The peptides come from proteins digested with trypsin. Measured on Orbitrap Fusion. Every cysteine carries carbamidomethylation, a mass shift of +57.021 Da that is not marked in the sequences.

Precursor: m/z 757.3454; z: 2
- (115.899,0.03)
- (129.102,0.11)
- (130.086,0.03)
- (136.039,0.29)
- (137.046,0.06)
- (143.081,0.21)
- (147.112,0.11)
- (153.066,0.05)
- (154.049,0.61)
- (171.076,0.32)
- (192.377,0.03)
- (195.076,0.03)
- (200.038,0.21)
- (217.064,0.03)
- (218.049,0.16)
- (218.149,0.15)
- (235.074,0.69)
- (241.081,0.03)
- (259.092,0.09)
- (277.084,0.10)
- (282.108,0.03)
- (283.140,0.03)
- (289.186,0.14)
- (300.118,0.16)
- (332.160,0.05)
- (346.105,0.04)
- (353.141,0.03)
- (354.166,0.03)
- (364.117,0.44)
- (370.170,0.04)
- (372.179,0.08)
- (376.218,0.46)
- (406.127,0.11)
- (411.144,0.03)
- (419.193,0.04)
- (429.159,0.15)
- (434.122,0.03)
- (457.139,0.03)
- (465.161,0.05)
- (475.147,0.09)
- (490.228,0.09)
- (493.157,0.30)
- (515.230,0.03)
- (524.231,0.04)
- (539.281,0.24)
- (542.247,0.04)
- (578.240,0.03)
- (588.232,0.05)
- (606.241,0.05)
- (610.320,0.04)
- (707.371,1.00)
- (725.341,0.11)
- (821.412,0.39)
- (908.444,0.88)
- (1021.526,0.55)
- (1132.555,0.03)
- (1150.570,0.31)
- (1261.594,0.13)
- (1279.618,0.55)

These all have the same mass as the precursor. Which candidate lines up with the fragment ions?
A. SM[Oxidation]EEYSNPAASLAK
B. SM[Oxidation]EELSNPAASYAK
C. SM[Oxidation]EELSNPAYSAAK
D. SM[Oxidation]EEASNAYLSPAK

C.

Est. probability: 99%
Peaks accounted for:
| m/z | ion |
|---|---|
| 129.102 | y1-18 |
| 130.086 | y1-17 |
| 143.081 | internal-AA |
| 147.112 | y1 |
| 171.076 | b2-64 |
| 217.064 | b2-18 |
| 218.149 | y2 |
| 235.074 | b2 |
| 241.081 | internal-EE-18 |
| 259.092 | internal-EE |
| 277.084 | internal-M[Oxidation]E |
| 283.140 | internal-NPA |
| 289.186 | y3 |
| 300.118 | b3-64 |
| 332.160 | internal-PAY |
| 346.105 | b3-18 |
| 364.117 | b3 |
| 370.170 | internal-SNPA |
| 376.218 | y4 |
| 406.127 | internal-M[Oxidation]EE |
| 419.193 | internal-PAYS |
| 429.159 | b4-64 |
| 465.161 | a4 |
| 475.147 | b4-18 |
| 490.228 | internal-PAYSA |
| 493.157 | b4 |
| 539.281 | y5 |
| 542.247 | b5-64 |
| 588.232 | b5-18 |
| 606.241 | b5 |
| 610.320 | y6 |
| 707.371 | y7 |
| 725.341 | prec-64^2+ |
| 821.412 | y8 |
| 908.444 | y9 |
| 1021.526 | y10 |
| 1132.555 | y11-18 |
| 1150.570 | y11 |
| 1261.594 | y12-18 |
| 1279.618 | y12 |